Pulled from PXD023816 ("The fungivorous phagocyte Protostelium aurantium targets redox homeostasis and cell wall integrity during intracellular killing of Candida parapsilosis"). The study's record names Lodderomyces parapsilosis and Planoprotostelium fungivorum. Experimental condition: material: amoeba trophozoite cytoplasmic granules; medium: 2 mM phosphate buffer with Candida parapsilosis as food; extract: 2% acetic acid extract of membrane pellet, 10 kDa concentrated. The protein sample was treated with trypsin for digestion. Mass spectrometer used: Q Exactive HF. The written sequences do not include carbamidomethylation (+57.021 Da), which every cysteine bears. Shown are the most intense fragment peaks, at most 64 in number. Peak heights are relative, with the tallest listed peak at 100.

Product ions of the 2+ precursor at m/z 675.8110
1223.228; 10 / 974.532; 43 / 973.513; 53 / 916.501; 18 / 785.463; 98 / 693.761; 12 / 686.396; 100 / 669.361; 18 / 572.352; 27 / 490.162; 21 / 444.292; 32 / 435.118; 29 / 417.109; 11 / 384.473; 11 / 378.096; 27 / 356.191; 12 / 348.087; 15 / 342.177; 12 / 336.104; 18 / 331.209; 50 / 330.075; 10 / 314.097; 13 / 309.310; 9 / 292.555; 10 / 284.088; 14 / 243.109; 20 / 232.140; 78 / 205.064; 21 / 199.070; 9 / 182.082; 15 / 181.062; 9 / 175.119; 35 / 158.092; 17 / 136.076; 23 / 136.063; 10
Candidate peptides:
1) DDM[Oxidation]GMVNQIVGR (confidence 0.99)
Formula: C53H91N17O20S2; Calculated mass: 1349.6068 Da; Explained intensity: 70%; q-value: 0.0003; Order not fixed by the main ion series: D1-M3
Interpreted peaks: 175.119 [y1+], 232.140 [y2+], 331.209 [y3+], 444.292 [y4+], 572.352 [y5+], 686.396 [y6+], 785.463 [y7+], 916.501 [y8+], 378.096 [b3+], 435.118 [b4+], 158.092 [y1-NH3+], 669.361 [y6-NH3+], 314.097 [b3-CH4SO+], 417.109 [b4-H2O+], 205.064 [internal M[Oxidation]G], 243.109 [internal NQ], 336.104 [internal M[Oxidation]GM], 342.177 [internal VNQ], 356.191 [internal NQI]